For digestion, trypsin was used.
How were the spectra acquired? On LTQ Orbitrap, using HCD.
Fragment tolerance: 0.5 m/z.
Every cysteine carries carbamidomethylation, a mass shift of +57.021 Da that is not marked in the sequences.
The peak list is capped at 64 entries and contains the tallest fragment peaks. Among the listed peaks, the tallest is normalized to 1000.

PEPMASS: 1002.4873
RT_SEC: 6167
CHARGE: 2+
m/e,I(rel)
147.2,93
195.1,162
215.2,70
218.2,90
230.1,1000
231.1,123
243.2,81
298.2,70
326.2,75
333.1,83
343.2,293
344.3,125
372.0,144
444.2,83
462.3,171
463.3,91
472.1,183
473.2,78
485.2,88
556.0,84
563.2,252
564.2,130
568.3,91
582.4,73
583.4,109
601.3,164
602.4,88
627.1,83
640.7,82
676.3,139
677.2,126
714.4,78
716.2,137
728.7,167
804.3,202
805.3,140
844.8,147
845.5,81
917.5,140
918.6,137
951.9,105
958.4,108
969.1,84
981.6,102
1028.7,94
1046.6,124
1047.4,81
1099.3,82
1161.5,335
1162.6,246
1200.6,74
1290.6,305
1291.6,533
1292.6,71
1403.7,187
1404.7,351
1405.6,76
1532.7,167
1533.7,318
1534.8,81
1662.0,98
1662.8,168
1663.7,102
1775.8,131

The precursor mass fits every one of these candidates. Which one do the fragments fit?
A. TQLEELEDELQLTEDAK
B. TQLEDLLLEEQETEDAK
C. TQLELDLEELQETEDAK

Candidate A.

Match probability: 99%
Annotated peaks:
147.2  y1
218.2  y2
230.1  b2
326.2  b3-NH3
333.1  y3
343.2  b3
444.2  y4-H2O or a4
462.3  y4
472.1  b4
473.2  b4 13C
563.2  y5
583.4  b5-H2O
601.3  b5
676.3  y6
714.4  b6
804.3  y7
917.5  y8
951.9  y16 2+
958.4  b8
1046.6  y9
1161.5  y10
1162.6  y10 13C
1200.6  b10
1290.6  y11
1403.7  y12
1532.7  y13